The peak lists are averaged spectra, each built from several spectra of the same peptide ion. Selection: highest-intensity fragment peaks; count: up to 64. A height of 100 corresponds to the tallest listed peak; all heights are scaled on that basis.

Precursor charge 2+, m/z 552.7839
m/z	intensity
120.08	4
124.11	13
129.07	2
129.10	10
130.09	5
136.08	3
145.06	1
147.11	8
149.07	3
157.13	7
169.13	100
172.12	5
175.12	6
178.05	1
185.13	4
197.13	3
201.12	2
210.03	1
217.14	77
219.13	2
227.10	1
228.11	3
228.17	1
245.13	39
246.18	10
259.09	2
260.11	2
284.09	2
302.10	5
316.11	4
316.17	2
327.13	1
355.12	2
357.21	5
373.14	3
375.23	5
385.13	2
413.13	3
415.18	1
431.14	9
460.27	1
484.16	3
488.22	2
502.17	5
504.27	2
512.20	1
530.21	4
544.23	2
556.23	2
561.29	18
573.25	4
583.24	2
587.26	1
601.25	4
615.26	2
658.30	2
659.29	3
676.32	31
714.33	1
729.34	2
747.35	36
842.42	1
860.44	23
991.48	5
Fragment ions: 147.11 (y1); 246.18 (y2); 375.23 (y3); 504.27 (y4); 561.29 (y5); 676.32 (y6); 747.35 (y7); 860.44 (y8); 991.48 (y9); 245.13 (b2); 129.10 (y1-H2O); 130.09 (y1-NH3); 228.17 (y2-H2O); 357.21 (y3-H2O); 658.30 (y6-H2O); 659.29 (y6-NH3); 729.34 (y7-H2O); 842.42 (y8-H2O); 217.14 (a2); 157.13 (int IA-CO); 185.13 (int IA); 259.09 (int EE); 284.09 (int N[+0.9840]GE-H2O); 302.10 (int N[+0.9840]GE); 316.11 (int GEE); 316.17 (int MIA); 373.14 (int AN[+0.9840]GE); 415.18 (int GEEV); 431.14 (int N[+0.9840]GEE)
Leading candidate: LMIAN[+0.9840]GEEVK [almost certain]
PTMs: deamidation on N5; Chemical formula: C47H81N11O17S; Cleavages seen: 9 of 9; From protein: Large ribosomal subunit protein bL21 (rplU, P0AG48); Order not fixed by the main ion series: none

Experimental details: This sample is of Escherichia coli origin. Ions fragmented via HCD.